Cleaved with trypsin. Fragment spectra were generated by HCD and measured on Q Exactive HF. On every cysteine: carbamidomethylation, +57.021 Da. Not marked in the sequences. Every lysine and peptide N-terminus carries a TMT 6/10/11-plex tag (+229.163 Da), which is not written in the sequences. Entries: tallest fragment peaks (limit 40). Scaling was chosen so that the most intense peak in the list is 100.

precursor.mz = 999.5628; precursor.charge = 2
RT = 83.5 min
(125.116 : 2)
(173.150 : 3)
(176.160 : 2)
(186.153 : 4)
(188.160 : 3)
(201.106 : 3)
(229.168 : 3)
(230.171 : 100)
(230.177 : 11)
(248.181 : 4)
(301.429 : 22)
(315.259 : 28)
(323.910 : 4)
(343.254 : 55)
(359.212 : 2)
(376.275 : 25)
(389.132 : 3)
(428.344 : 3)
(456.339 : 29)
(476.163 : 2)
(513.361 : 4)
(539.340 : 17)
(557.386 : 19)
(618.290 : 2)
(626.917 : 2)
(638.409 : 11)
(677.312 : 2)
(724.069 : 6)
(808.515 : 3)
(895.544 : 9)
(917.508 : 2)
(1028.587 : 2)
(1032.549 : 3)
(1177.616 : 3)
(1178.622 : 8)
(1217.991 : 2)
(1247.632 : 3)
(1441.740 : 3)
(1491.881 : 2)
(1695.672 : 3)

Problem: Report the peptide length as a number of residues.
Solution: Residue count: 14.

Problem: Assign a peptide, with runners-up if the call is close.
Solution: IITPMCSASGIVYK
Chance of being right: 99%

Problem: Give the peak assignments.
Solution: 230.171 -> tag ion, 343.254 -> b1+, 456.339 -> b2+, 315.259 -> a1+, 376.275 -> y1+, 557.386 -> b3+, 539.340 -> y2+, 638.409 -> y3+, 895.544 -> y6+, 1441.740 -> y11+, 808.515 -> y5+, 389.132 -> internal PMC, 1247.632 -> b10+, 428.344 -> a2+, 1032.549 -> b7+, 476.163 -> internal PMCS

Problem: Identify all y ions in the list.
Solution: y1, y2, y3, y5, y6 and y11.

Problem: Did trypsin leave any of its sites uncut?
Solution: No site was missed.

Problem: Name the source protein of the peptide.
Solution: NFX1-type zinc finger-containing protein 1 (Znfx1, Q8R151), residues 409 to 422.

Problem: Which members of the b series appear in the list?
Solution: b1, b2, b3, b7 and b10.